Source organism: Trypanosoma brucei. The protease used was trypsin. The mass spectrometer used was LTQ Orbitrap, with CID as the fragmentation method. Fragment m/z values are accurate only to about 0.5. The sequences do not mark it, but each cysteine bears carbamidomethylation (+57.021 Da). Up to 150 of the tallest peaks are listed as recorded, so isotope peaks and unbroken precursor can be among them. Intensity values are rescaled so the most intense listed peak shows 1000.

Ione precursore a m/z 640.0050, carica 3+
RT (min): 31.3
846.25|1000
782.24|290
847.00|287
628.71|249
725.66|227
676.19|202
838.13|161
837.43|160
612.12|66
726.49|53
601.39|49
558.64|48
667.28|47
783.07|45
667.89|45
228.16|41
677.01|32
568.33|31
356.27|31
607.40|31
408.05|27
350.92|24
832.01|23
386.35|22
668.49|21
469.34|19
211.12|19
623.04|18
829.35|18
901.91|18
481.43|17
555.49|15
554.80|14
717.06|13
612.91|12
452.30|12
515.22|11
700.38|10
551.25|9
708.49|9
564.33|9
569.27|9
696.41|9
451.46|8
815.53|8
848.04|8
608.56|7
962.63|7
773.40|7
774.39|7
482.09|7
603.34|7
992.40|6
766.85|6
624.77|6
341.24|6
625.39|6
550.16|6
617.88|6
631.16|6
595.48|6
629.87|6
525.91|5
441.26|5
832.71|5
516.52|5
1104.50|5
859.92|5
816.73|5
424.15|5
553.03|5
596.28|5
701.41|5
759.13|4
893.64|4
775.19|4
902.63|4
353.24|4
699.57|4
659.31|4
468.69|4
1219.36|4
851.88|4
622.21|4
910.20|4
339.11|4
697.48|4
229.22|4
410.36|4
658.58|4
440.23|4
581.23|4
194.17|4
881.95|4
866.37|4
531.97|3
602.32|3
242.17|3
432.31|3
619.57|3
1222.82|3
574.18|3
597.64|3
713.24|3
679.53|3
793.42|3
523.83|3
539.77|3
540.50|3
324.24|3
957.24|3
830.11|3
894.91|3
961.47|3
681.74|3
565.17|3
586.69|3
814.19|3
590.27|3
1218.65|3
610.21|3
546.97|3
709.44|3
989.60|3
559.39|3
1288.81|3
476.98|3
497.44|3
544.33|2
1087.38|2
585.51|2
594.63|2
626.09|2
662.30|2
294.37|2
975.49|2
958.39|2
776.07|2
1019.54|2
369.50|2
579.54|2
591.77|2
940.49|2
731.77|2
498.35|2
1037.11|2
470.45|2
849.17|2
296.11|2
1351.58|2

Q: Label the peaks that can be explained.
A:
m/z 228.16: b2
m/z 350.92: y6++
m/z 356.27: b3
m/z 386.35: y3
m/z 408.05: y7++
m/z 568.33: b5
m/z 569.27: b5 iso1
m/z 607.40: y15+++
m/z 612.12: y10++
m/z 676.19: y11++
m/z 725.66: y12++
m/z 782.24: y13++
m/z 846.25: y14++

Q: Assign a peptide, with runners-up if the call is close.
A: VQQLVQNFFNGKEPNR
Assignment confidence: very strong

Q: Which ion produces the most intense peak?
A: For m/z 846.25, the assignment is y14++: the last 14 residues (QLVQNFFNGKEPNR), charge 2+.

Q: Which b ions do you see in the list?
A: b2, b3 and b5.

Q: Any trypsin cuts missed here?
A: The chain stayed uncut after K12, which makes 1.

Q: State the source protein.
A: Heat shock 70 kDa protein, putative (Tb07.29K4.620, Q57VR7), residues 346 to 361.